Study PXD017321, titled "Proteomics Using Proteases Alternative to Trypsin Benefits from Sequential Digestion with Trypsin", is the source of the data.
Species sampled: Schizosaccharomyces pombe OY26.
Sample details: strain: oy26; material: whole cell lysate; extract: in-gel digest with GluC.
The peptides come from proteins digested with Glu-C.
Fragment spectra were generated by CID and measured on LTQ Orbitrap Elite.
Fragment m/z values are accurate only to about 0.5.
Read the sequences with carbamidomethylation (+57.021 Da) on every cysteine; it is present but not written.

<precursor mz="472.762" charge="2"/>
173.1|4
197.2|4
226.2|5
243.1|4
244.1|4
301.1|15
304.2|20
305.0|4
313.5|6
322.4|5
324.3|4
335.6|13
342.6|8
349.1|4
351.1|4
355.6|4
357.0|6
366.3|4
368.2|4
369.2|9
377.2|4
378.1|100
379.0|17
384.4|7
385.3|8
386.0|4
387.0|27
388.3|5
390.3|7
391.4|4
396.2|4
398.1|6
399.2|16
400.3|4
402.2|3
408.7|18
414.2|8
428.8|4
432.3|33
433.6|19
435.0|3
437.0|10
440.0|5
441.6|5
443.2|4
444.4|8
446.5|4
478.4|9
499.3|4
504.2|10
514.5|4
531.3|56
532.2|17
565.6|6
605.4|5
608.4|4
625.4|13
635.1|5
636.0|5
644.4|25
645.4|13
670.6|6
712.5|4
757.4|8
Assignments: 173.1 is b_2 | 301.1 is b_3 | 304.2 is y_2 | 387.0 is y_6^2+ | 396.2 is b_4-H2O | 399.2 is b_7^2+ | 414.2 is b_4 | 432.3 is y_3 | 444.4 is y_7^2+ | 531.3 is y_4 | 532.2 is y_4 isotope | 644.4 is y_5 | 645.4 is y_5 isotope
Best match: GDQIVKRE
Certainty: 99%
Next best: -
Mods: none
Theoretical neutral mass: 943.5087 Da
Bonds covered: 7 of 7
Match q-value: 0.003
Organism: Schizosaccharomyces pombe
Measured neutral mass: 943.509 Da
Peptide ends: one end was not made by the enzyme
Residues the ladder does not order: none